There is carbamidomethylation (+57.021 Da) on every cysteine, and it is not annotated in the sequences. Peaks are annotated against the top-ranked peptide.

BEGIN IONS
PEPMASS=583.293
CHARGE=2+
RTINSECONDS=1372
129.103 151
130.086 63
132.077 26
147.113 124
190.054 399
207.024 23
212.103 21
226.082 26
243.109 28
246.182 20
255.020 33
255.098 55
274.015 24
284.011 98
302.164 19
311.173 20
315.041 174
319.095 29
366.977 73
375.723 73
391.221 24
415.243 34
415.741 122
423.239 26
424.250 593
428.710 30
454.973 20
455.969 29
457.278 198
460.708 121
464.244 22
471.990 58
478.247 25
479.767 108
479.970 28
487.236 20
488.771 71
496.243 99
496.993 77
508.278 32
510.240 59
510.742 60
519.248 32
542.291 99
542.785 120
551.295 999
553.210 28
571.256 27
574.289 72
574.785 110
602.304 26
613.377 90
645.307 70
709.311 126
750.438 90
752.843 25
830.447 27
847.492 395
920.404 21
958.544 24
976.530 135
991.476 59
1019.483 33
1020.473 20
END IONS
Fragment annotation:
* 129.103 = y1-H2O
* 130.086 = y1-NH3
* 147.113 = y1
* 190.054 = b1
* 212.103 = internal PN
* 246.182 = y2
* 255.098 = b2-CH4SO
* 311.173 = internal PNV
* 319.095 = b2
* 375.723 = y6++
* 391.221 = internal PHR
* 415.741 = y7-NH3++
* 424.250 = y7++
* 457.278 = y4
* 460.708 = b7++
* 479.767 = y8-H2O++
* 488.771 = y8++
* 510.240 = b8++
* 510.742 = b8++ iso1
* 551.295 = precursor-CH4SO++
* 553.210 = b4
* 574.289 = precursor-H2O++
* 574.785 = precursor-NH3++
* 613.377 = y5
* 645.307 = b5-CH4SO
* 709.311 = b5
* 750.438 = y6
* 847.492 = y7
* 920.404 = b7
* 976.530 = y8
* 991.476 = a8
* 1019.483 = b8
Call: [Acetyl]-M[Oxidation]EPHRPNVK
How sure: 99%
Other candidates: none in contention
PTMs: acetylation on the N-terminus and oxidation on M1
Elemental formula: C49H80N16O15S
Explained intensity: 76%
Cleavages seen: 7 of 8
Protein match: Indoleamine 2,3-dioxygenase 2 (IDO2, Q6ZQW0)
Protein's organism: Homo sapiens
Neutral mass: 1164.571 Da

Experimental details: Source species: Homo sapiens. The digesting enzyme was trypsin. Which fragmentation method? HCD.